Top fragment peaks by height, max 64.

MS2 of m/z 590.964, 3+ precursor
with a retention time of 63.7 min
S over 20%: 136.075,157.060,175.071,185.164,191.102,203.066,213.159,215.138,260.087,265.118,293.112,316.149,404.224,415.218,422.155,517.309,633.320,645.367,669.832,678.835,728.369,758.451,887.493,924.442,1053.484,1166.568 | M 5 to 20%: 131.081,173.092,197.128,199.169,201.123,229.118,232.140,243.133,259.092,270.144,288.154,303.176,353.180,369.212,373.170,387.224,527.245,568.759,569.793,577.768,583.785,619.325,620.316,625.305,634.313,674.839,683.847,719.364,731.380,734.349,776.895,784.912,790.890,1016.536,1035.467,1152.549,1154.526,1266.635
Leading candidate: SDIVIETH(+57.02)KEEELTA
Match confidence: very weak
Next best: SDIVIE(+57.02)THKEEELTA (very weak); SDIVIETHKE(+57.02)EELTA (very weak); SDIVIETHKEE(+57.02)ELTA (very weak)
Neutral mass: 1769.870 Da
Peak assignments (top candidate): y2 191.102, y11^2 678.835, y12^2 728.369, y13^2 784.912, b2 203.066, b3 316.149, b4 415.218, b11^2 669.832, b12^2 734.349, b13^2 790.890, y2-H2O 173.092, y12-H2O^2 719.364, a2 175.071, a3 288.154, a4 387.224

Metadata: Sample from Triticum aestivum. Wheat mutant RYNO3936 and its wild-type parent Tugela DN were subjected to water deficit stress and re-watering. Leaf proteomes were compared over time (day 0, 7, 14, 21) by iTRAQ LC-MS. The digestion used trypsin. The data come from Orbitrap Fusion.